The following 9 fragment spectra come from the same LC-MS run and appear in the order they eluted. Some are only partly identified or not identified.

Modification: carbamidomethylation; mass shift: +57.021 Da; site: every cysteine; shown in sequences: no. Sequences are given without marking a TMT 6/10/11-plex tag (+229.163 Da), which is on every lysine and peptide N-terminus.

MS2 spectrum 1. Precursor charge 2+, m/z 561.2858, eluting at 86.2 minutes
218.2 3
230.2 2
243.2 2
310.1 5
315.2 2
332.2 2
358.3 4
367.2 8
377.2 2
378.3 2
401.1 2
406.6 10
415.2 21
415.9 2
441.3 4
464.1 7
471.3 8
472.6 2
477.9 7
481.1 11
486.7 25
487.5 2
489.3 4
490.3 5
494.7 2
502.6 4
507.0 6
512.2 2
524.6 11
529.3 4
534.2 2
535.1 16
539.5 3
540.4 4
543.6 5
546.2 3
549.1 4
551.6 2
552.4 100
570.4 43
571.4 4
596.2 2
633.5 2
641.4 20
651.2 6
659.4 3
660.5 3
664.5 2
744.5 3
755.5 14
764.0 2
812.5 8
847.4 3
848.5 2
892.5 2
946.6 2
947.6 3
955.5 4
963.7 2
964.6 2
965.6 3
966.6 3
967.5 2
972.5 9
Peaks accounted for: 310.1 [y2] | 358.3 [b1] | 367.2 [y3] | 464.1 [y4-NH3] | 471.3 [b2] | 481.1 [y4] | 535.1 [y5-NH3] | 570.4 [b3] | 571.4 [b3 isotope] | 641.4 [b4] | 651.2 [y6] | 755.5 [b5] | 812.5 [b6] | 955.5 [b7-NH3] | 972.5 [b7]
Sequences that fit:
1. QLVANGCM, 99%
Observed mass: 1120.557 Da; Order not fixed by the main ion series: none

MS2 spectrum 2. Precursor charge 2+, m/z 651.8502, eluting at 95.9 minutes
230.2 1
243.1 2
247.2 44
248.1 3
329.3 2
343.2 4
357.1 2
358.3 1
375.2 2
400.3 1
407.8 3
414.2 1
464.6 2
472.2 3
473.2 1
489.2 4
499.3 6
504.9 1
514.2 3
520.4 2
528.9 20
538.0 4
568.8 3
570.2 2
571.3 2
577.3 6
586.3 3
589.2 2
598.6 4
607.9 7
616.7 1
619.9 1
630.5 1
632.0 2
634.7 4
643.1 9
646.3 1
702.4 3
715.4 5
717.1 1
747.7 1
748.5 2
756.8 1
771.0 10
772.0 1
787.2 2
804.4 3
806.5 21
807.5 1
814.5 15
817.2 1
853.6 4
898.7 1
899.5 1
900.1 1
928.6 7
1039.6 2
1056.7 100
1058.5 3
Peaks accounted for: 247.2 [y2] | 472.2 [y4-NH3] | 473.2 [y4-NH3 isotope] | 489.2 [y4] | 499.3 [b3] | 586.3 [b4] | 643.1 [precursor-H2O²⁺] | 715.4 [b5] | 804.4 [y7] | 814.5 [b6] | 928.6 [b7] | 1056.7 [b8]
Sequences that fit:
1. VAVSEVNQPM, 99%
Protein: F-box domain-containing protein (PAPYR_3496, A0ABQ8UMQ5); Observed mass: 1301.686 Da; Order not fixed by the main ion series: V1-V3, P9-M10

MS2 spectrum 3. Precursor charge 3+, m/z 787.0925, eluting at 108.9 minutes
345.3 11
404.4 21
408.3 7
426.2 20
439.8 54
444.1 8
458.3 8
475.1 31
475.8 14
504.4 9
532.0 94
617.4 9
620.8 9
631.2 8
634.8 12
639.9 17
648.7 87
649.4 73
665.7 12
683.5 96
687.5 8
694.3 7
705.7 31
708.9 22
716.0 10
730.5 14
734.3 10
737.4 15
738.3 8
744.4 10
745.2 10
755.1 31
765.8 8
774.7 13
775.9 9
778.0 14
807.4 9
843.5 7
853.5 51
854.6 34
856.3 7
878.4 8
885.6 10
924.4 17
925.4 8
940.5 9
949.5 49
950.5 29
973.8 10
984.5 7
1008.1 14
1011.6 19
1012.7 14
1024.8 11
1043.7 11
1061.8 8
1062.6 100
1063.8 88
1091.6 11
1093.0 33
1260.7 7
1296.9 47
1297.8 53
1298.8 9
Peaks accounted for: 345.3 [y3] | 404.4 [b5²⁺] | 439.8 [b6²⁺] | 458.3 [y4] | 639.9 [y13-H2O²⁺] | 648.7 [y13²⁺] | 705.7 [y14²⁺] | 708.9 [b12-H2O²⁺] | 744.4 [b13-H2O²⁺] | 807.4 [b5] | 853.5 [y8] | 854.6 [y8 isotope] | 878.4 [b6] | 885.6 [b16-H2O²⁺] | 949.5 [b7] | 950.5 [b7 isotope] | 1011.6 [y10] | 1012.7 [y10 isotope] | 1062.6 [b8] | 1093.0 [b20²⁺] | 1296.9 [y13]
Sequences that fit:
1. GEYNNAAIPSTSAPNALIAVR at M+1, 90%
Protein: Choice-of-anchor D domain (PAPYR_2452, A0ABQ8URC5); Observed mass: 2358.256 Da (M+1 peak); Order not fixed by the main ion series: G1-N5, P9-T11, S12-A13, P14-L17, A19-V20

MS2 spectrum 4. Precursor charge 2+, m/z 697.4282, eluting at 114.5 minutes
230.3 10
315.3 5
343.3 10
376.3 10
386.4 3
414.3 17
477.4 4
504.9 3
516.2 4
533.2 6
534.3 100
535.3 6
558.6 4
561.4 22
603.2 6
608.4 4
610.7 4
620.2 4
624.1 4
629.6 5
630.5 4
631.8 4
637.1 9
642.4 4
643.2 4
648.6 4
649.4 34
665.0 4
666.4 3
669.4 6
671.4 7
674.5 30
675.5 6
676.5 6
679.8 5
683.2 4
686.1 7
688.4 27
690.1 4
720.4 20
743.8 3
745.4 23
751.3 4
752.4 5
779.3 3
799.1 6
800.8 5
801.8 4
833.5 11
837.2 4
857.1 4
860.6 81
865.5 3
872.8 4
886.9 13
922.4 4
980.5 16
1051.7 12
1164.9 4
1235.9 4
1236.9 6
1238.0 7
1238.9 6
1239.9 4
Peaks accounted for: 315.3 [a1] | 343.3 [b1] | 376.3 [y1] | 386.4 [a2] | 414.3 [b2] | 477.4 [y2] | 534.3 [y3] | 535.3 [y3 isotope] | 561.4 [b3] | 649.4 [y4] | 674.5 [b4] | 675.5 [b4 isotope] | 688.4 [precursor-H2O²⁺] | 720.4 [y5] | 745.4 [b5] | 833.5 [y6] | 860.6 [b6] | 980.5 [y7] | 1051.7 [y8]
Sequences that fit:
1. LAFLAN(deam)GTK, 99%
Protein: E3 ubiquitin-protein ligase HECTD1 (PAPYR_2937, A0ABQ8UNF3); Observed mass: 1392.842 Da; Order not fixed by the main ion series: none

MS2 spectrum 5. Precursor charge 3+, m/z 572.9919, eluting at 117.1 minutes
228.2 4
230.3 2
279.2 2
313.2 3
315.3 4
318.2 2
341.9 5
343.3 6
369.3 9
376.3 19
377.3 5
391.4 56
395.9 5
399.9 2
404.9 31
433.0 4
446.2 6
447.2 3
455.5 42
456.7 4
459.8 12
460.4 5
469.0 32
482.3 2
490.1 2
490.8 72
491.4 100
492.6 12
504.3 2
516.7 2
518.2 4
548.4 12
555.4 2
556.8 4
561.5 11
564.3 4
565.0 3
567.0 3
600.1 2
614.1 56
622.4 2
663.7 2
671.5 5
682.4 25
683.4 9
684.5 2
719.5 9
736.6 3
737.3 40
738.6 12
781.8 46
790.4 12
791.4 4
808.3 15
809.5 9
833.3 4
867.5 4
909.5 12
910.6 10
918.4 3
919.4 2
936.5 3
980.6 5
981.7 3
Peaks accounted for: 315.3 [a1] | 343.3 [b1] | 369.3 [y4²⁺] | 376.3 [y1] | 377.3 [y1 isotope] | 391.4 [b5²⁺] | 404.9 [y5²⁺] | 455.5 [b6²⁺] | 459.8 [y6-H2O²⁺] | 469.0 [y6²⁺] | 490.8 [b7²⁺] | 491.4 [y2] | 492.6 [y2 isotope] | 518.2 [y7²⁺] | 548.4 [b8²⁺] | 614.1 [b9²⁺] | 622.4 [y3] | 671.5 [b10²⁺] | 682.4 [b4] | 683.4 [b4 isotope] | 737.3 [y4] | 790.4 [y5-H2O] | 791.4 [y5-H2O isotope] | 808.3 [y5] | 809.5 [y5 isotope] | 909.5 [b6] | 936.5 [y6] | 980.6 [b7] | 981.7 [b7 isotope]
Sequences that fit:
1. IPELVQAN(deam)MDK, 99%
Protein: Pyruvate:ferredoxin oxidoreductase (PAPYR_12211, A0ABQ8U3W5); Observed mass: 1715.954 Da; Order not fixed by the main ion series: P2-L4

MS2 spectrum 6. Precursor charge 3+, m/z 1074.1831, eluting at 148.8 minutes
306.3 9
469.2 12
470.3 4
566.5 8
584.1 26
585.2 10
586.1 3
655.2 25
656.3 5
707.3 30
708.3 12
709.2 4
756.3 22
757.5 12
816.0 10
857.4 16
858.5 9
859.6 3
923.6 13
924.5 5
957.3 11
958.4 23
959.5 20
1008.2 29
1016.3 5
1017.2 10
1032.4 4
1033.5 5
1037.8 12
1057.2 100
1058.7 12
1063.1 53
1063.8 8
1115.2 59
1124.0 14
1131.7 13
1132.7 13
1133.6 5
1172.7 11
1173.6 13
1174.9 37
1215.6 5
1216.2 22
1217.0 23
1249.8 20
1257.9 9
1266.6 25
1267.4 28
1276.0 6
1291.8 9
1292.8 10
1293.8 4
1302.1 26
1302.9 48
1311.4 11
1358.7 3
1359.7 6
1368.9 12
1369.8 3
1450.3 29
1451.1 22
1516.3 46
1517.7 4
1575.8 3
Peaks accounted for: 469.2 [y3] | 470.3 [y3 isotope] | 584.1 [y4] | 585.2 [y4 isotope] | 655.2 [y5] | 656.3 [y5 isotope] | 707.3 [b4] | 708.3 [b4 isotope] | 756.3 [y6] | 857.4 [y7] | 858.5 [y7 isotope] | 957.3 [y16²⁺] | 958.4 [y8] | 1131.7 [b17²⁺] | 1358.7 [y11]
Sequences that fit:
1. YEGQPPM(ox)VCPQLDTWTLTTTADYMR at M+1, 80%
Observed mass: 3219.527 Da (M+1 peak)

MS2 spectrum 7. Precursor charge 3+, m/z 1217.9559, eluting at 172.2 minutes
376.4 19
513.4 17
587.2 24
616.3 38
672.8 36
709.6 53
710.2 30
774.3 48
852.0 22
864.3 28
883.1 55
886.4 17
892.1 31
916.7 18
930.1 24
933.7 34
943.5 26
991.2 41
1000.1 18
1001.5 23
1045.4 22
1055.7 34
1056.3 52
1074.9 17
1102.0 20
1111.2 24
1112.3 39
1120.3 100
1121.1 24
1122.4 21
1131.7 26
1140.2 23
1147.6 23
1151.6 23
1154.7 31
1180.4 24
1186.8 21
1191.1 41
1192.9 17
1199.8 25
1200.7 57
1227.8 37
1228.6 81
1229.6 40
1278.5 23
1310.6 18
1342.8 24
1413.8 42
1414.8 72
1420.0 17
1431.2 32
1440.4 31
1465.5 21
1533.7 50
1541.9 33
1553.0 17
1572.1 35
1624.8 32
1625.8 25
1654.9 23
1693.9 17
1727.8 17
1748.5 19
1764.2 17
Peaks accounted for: 513.4 [b3] | 587.2 [y5] | 709.6 [b5] | 886.4 [y7] | 991.2 [b17²⁺] | 1001.5 [y8] | 1055.7 [b18²⁺] | 1147.6 [b9] | 1227.8 [y10] | 1413.8 [y11] | 1541.9 [y12] | 1654.9 [y29²⁺] | 1727.8 [y14] | 1764.2 [b15]
Sequences that fit:
1. LGLPVPHGFTITTEACGEQWPEDLWAEVLR at M+1, 98%
Protein: pyruvate, phosphate dikinase (PAPYR_9710, A0ABQ8UCJ7); Observed mass: 3650.846 Da (M+1 peak); Order not fixed by the main ion series: G2-L3, P4-V5, P6-F9, T10-A15, P21-E22, L24-W25, A26-R30

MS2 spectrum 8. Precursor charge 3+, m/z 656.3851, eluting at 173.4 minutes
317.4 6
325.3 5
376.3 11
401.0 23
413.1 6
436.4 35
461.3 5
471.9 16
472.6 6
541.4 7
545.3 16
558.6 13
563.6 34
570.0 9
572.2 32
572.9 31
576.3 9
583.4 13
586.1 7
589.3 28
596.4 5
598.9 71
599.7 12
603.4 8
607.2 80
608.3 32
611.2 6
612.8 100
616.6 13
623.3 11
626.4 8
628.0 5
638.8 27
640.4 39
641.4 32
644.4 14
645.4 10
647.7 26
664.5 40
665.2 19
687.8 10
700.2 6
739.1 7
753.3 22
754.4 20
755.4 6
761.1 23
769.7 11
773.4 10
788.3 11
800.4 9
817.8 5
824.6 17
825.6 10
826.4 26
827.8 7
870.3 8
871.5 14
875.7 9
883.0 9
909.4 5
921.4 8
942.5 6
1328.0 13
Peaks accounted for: 317.4 [y3] | 436.4 [b6²⁺] | 471.9 [b7²⁺] | 541.4 [b3-NH3] | 563.6 [b9-H2O²⁺] | 572.2 [b9²⁺] | 598.9 [b10-H2O²⁺] | 640.4 [y6] | 664.5 [b11²⁺] | 753.3 [y7] | 769.7 [b13²⁺] | 800.4 [b5] | 824.6 [y8] | 825.6 [y8 isotope] | 826.4 [b14²⁺] | 871.5 [b6] | 883.0 [b15²⁺] | 909.4 [b16-H2O²⁺] | 942.5 [b7]
Sequences that fit:
1. TVQELAANSAIPIINAL, 90%
Protein: ornithine carbamoyltransferase (PAPYR_1385, A0ABQ8UXT3); Observed mass: 1966.133 Da; Order not fixed by the main ion series: T1-L5, N8-S9, P12-I13, A16-L17

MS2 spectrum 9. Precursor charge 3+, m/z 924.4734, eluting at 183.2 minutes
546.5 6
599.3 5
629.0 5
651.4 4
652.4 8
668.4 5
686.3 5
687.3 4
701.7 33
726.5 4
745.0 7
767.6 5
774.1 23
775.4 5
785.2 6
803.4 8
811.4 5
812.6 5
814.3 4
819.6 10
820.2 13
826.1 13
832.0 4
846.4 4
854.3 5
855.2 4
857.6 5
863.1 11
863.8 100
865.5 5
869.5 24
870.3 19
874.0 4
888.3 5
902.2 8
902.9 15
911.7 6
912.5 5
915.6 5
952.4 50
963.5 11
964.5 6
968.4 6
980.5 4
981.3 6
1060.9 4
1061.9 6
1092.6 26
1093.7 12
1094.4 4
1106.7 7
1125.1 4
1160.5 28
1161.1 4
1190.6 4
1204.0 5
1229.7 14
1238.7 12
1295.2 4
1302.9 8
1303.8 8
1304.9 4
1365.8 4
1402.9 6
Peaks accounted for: 652.4 [y6] | 701.7 [b11²⁺] | 745.0 [b12²⁺] | 869.5 [y8] | 902.9 [b15²⁺] | 952.4 [b16²⁺] | 963.5 [b7] | 964.5 [b7 isotope] | 1092.6 [b8] | 1093.7 [b8 isotope] | 1160.5 [b20²⁺] | 1302.9 [b10] | 1303.8 [b23²⁺]
Sequences that fit:
1. GILDYTAEPIVSSDIVGCQASSIF, 90%
Protein: Glyceraldehyde-3-phosphate dehydrogenase (GAPDH3, A0SNX1); Observed mass: 2770.398 Da; Order not fixed by the main ion series: G1-A7, P9-I10, S13-I15, G17-C18, Q19-A20, S21-I23

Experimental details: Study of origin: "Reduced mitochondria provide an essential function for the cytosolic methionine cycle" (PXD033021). The sample derives from Paratrimastix pyriformis. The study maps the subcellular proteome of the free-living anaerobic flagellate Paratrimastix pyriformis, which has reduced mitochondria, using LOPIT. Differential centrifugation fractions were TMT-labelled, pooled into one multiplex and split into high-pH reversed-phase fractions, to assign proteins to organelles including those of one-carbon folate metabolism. Differential centrifugation fractions (9 pellets plus cytosol); SP3 trypsin digestion; TMT10plex labelling; pooled and high-pH reversed-phase fractionated into 8 fractions; nanoLC on 50 cm EASY-Spray column, Orbitrap Fusion SPS-MS3. Sample conditions: material: cells; tmt channels: differential centrifugation subcellular fractions (LOPIT). enzyme=trypsin. How were the spectra acquired? On Orbitrap Fusion, using CID. Fragment masses are of low resolution, good to about 0.5 m/z.